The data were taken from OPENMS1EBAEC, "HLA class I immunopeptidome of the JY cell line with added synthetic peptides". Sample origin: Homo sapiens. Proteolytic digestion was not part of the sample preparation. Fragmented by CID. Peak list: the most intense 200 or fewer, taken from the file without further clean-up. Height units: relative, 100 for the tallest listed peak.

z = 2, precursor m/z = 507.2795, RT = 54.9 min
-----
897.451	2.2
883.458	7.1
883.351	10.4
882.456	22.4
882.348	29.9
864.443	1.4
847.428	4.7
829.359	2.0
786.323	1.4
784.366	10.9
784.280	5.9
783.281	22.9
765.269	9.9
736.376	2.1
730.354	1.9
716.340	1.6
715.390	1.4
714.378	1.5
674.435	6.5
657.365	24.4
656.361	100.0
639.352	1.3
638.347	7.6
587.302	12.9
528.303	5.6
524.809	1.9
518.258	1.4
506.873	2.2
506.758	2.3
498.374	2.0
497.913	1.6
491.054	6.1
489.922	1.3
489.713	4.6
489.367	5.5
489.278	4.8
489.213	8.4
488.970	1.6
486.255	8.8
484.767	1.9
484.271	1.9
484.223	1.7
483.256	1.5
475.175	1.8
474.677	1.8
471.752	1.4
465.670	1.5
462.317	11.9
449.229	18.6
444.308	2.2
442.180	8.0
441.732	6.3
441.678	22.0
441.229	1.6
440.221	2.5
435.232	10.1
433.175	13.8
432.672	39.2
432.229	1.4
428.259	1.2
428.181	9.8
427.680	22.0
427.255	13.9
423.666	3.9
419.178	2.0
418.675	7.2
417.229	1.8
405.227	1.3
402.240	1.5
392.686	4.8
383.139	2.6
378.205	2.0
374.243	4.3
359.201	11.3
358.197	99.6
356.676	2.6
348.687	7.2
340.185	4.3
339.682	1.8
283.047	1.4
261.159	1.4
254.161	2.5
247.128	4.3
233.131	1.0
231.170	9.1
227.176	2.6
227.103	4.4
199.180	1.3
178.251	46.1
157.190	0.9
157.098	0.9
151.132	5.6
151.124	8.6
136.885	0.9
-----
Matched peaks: a2 at 199.18 | int. PE at 227.10 | b2 at 227.18 | y3-H2O at 340.19 | y3 at 358.20 | y3 isotope at 359.20 | b4 at 427.26 | b4 isotope at 428.26 | y4 at 486.26 | b5 at 528.30 | y5 at 587.30 | b6-H2O at 638.35 | b6-H2O isotope at 639.35 | b6 at 656.36 | b6 isotope at 657.37 | y6 at 716.34 | b8-H2O at 864.44 | b8 at 882.46 | b8 isotope at 883.46
Proposed peptides:
1) ILAETQPEL, probability 0.99
Mods: none
Calculated mass: 1012.5441 Da
Explained intensity: 42%
Bond coverage: 6 of 8
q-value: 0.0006
Protein's organism: Homo sapiens
Stretches of unproven order: P7-E8